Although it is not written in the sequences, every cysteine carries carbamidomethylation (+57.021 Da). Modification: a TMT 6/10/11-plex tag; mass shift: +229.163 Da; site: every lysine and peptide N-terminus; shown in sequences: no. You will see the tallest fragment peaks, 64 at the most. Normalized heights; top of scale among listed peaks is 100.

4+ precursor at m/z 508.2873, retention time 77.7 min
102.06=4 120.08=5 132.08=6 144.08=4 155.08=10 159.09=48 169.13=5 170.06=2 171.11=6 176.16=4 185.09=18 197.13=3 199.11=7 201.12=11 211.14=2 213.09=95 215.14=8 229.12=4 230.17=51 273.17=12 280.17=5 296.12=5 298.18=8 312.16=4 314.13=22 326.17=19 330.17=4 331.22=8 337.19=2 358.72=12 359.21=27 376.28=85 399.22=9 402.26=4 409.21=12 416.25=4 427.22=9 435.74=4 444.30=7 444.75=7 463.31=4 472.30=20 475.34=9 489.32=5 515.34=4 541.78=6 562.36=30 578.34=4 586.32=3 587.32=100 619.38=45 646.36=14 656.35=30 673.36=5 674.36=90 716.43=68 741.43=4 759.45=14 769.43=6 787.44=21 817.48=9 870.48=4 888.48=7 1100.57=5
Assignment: ELDSITPDITPGWK
Certainty: 0.99
Monoisotopic mass: 2029.1138 Da; Share of listed intensity explained: 89%; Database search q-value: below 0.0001; Protein: MICOS complex subunit Mic60 (Immt, Q8CAQ8); Location: 371-384; Taxon: Mus musculus; Measured neutral mass: 2029.120 Da
Annotated peaks:
102.06=4 [immonium E] 120.08=5 [n/a] 132.08=6 [n/a] 144.08=4 [n/a] 155.08=10 [int(PG)] 159.09=48 [immonium W] 169.13=5 [n/a] 170.06=2 [n/a] 171.11=6 [int(TP-CO)] 176.16=4 [n/a] 185.09=18 [int(PD-CO)] 197.13=3 [int(IT-H2O)] 199.11=7 [int(TP)] 201.12=11 [int(SI)] 211.14=2 [n/a] 213.09=95 [int(PD)] 215.14=8 [int(IT)] 229.12=4 [int(LD)] 230.17=51 [intact tag] 273.17=12 [y2-NH3^2+] 280.17=5 [n/a] 296.12=5 [int(TPD-H2O)] 298.18=8 [n/a] 312.16=4 [int(DIT-H2O)] 314.13=22 [int(TPD)] 326.17=19 [int(PDI)] 330.17=4 [int(DIT)] 331.22=8 [a1] 337.19=2 [n/a] 358.72=12 [y4^2+] 359.21=27 [b1] 376.28=85 [y1] 399.22=9 [int(SITP)] 402.26=4 [n/a] 409.21=12 [n/a] 416.25=4 [n/a] 427.22=9 [int(ITPD)] 435.74=4 [n/a] 444.30=7 [a2] 444.75=7 [n/a] 463.31=4 [n/a] 472.30=20 [b2] 475.34=9 [n/a] 489.32=5 [n/a] 515.34=4 [n/a] 541.78=6 [n/a] 562.36=30 [y2] 578.34=4 [n/a] 586.32=3 [n/a] 587.32=100 [b3] 619.38=45 [y3] 646.36=14 [a4] 656.35=30 [b4-H2O] 673.36=5 [n/a] 674.36=90 [b4] 716.43=68 [y4] 741.43=4 [n/a] 759.45=14 [a5] 769.43=6 [b5-H2O] 787.44=21 [b5] 817.48=9 [y5] 870.48=4 [b6-H2O] 888.48=7 [b6] 1100.57=5 [b8]

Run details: Sample: Mus musculus. Recorded for this sample: material: skeletal muscle. Protease for the digest: trypsin. The measurements were made on Q Exactive HF.